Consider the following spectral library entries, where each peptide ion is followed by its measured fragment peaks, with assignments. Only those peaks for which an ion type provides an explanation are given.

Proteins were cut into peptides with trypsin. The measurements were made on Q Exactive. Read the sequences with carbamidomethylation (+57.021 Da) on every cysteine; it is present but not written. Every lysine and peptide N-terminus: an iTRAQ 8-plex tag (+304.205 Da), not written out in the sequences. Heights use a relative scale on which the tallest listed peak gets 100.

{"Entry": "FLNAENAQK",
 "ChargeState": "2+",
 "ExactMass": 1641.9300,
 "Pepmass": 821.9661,
 "moz": [424.2813,451.3159,452.2740,565.3597,579.3712,650.4110,651.4092,679.4096,750.4338,764.4509,879.4779,1078.5778,1191.6494,1192.6221],
 "h": [32.7,67.7,100.0,43.9,11.4,9.7,9.9,48.3,13.7,14.0,12.0,12.4,27.5,13.0],
 "annotation": ["a1","y1","b1","b2","y2","y3","a3","b3","b4","y4","b5","y7","y8","b8"]}
Posterior probability: 99%

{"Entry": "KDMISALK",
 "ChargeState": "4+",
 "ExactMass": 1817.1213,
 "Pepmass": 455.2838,
 "moz": [104.0530,173.1280,183.1122,201.1227,282.7018,305.2084,369.2559,426.7685,451.3131,492.2877,548.8252,564.3962,583.3413,618.8538,627.8649,628.3665,635.4270,722.4692],
 "h": [7.0,1.9,3.9,2.0,2.3,6.9,9.9,100.0,57.2,38.4,7.3,15.4,19.5,2.2,1.9,2.0,1.8,4.3],
 "annotation": ["immonium M","IS-CO internal","IS-H2O internal","IS internal","y2²⁺","intact tag","b1²⁺","b2²⁺","y1","b3²⁺","b4²⁺","y2","b5-H2O²⁺","b6-H2O²⁺","b6²⁺","b6²⁺ M+1","y3","y4"]}
Posterior probability: 90%

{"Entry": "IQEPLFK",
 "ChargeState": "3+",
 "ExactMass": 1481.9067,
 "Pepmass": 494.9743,
 "moz": [101.0711,102.0551,183.1488,211.1435,240.0973,258.1078,305.2086,390.2976,404.7646,418.2924,451.3142,518.3590,546.3498,598.3823,647.3941,675.3924,711.4604,772.4448,808.5175],
 "h": [28.1,27.5,45.7,13.1,4.4,12.2,36.2,17.4,3.1,100.0,73.4,5.4,49.9,60.1,13.9,76.9,16.1,4.4,9.7],
 "annotation": ["immonium Q","immonium E","PL-CO internal","PL internal","QE-H2O internal","QE internal","intact tag","a1","y4²⁺","b1","y1","a2","b2","y2","a3","b3","y3","b4","y4"]}
Posterior probability: 99%

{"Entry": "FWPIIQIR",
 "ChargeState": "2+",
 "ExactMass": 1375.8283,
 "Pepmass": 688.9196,
 "moz": [101.0711,158.0922,159.0916,175.1189,183.1490,211.1439,242.1498,271.1758,324.2273,416.2614,424.2838,452.2766,529.3392,565.3718,610.3615,638.3581,722.4548,739.4822,848.4864,908.5281,925.5632],
 "h": [7.3,11.8,27.6,55.9,60.3,31.3,8.0,9.5,8.2,6.9,28.9,93.6,10.3,6.4,9.2,24.6,9.2,100.0,6.6,9.3,53.6],
 "annotation": ["immonium Q","y1-NH3","immonium W","y1","PI-CO internal","PI internal","IQ internal","y2-NH3","PII internal","y3","a1","b1","y4","PIIQI internal","a2","b2","y6-NH3","y6","b4","y7-NH3","y7"]}
Posterior probability: 90%

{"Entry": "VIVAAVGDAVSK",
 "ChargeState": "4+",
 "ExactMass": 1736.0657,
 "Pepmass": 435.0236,
 "moz": [129.1025,143.0821,143.1180,157.0979,171.1129,173.0562,185.1646,187.0712,213.1615,226.1618,242.1496,244.0924,269.6785,272.1244,284.1980,305.2120,341.2164,343.1618,376.2863,404.2804,451.3174,489.3686,517.3646,520.3407,538.3496,616.4327,637.4165,659.4739,687.4705,708.4561,758.5067,880.5063],
 "h": [5.5,2.6,21.4,2.3,20.9,4.6,2.0,1.7,1.8,2.3,12.0,11.5,10.7,19.7,2.1,18.0,1.4,7.6,9.9,100.0,33.9,2.4,68.5,1.9,92.4,39.0,10.8,1.5,32.3,3.9,36.8,7.9],
 "annotation": ["VG-CO internal","AA internal","VA-CO internal","VG internal","VA internal","GD internal","IV-CO internal","DA internal","IV internal","y1²⁺","VAA internal","GDA internal","y2²⁺","VGD internal","IVA internal","intact tag","VAAV internal","AVGD internal","a1","b1","y1","a2","b2","y2-H2O","y2","b3","y3","a4","b4","y4","b5","y6"]}
Posterior probability: 99%

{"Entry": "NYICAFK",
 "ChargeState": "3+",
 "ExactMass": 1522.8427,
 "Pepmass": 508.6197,
 "moz": [133.0430,136.0754,204.0799,232.0746,299.6949,305.2103,391.2567,419.2514,451.3134,554.3198,582.3147,598.3839,667.3958,669.4174,695.3997,829.4460,926.4623],
 "h": [30.7,68.7,11.7,2.9,2.1,10.8,2.9,100.0,56.2,36.7,82.4,18.2,3.0,11.0,13.5,11.5,2.2],
 "annotation": ["immonium C(cam)","immonium Y","CA-CO internal","CA internal","y2²⁺","intact tag","a1","b1","y1","a2","b2","y2","a3","y3","b3","y4","b5"]}
Posterior probability: 99%